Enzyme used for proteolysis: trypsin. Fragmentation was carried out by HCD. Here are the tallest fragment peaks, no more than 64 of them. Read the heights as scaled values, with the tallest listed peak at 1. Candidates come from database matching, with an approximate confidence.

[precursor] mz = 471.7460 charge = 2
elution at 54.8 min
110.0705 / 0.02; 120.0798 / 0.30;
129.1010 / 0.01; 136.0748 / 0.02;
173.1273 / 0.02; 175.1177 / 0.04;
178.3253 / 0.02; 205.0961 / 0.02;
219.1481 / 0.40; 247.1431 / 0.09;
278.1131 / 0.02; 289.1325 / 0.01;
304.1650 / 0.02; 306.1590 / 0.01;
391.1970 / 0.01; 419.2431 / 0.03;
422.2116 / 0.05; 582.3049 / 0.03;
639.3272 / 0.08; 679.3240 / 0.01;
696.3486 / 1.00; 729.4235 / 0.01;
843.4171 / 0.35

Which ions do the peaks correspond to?
175.1177: y1 +R, 306.1590: y2 +M, 419.2431: y3 +L, 582.3049: y4 +Y, 639.3272: y5 +G, 696.3486: y6 +G, 843.4171: y7 +F, 422.2116: y7(2+), 247.1431: b2 +VF, 304.1650: b3 +G, 289.1325: y2-17, 679.3240: y6-17, 219.1481: a2, 205.0961: internal FG, 278.1131: internal GGY, 391.1970: internal GGYL, 120.0798: Imm-F, 136.0748: Imm-Y

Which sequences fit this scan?
VFGGYLMR
Confidence in the match: 0.99

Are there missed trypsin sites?
Zero missed sites.

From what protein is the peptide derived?
Acyl-CoA thioester hydrolase (Rt10032_c18g5941, A0A511KQX7, Rhodotorula toruloides), residues 369 to 376 (shared; other genes: 3).

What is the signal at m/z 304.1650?
The peak at m/z 304.1650 is b3: the first 3 residues (VFG), charge 1+.

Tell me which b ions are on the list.
b2 and b3.